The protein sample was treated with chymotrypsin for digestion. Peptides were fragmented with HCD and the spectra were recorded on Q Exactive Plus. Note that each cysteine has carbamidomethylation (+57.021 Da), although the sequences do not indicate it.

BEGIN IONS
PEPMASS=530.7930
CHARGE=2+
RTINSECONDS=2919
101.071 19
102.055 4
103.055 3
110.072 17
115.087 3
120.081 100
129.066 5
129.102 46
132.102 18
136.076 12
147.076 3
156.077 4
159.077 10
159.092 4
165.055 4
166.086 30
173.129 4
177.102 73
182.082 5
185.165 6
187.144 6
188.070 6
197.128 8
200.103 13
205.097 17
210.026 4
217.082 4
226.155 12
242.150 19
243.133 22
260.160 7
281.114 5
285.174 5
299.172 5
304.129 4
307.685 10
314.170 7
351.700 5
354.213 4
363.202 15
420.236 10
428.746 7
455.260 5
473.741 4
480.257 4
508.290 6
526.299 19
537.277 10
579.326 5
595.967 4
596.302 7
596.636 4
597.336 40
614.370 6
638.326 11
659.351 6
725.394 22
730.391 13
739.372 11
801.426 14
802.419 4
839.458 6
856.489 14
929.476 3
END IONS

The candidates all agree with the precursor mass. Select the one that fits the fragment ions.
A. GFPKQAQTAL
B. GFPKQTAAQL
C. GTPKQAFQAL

B (GFPKQTAAQL). Counting the matched b and y ions gives 5 for A, 9 for B and 4 for C.

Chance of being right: 99%
Peak assignments: imm Q 101.07, imm F 120.08, y(1) 132.10, a(2) 177.10, AQ internal 200.10, b(2) 205.10, PK internal 226.16, y(2)-H2O 242.15, y(2)-NH3 243.13, y(2) 260.16, y(3)-NH3 314.17, PKQ internal 354.21, y(8)-NH3++ 420.24, y(8)++ 428.75, PKQT internal 455.26, PKQTA internal 526.30, PKQTAA internal 597.34, b(6) 659.35, b(7) 730.39, b(8) 801.43, y(8)-NH3 839.46, y(8) 856.49, b(9) 929.48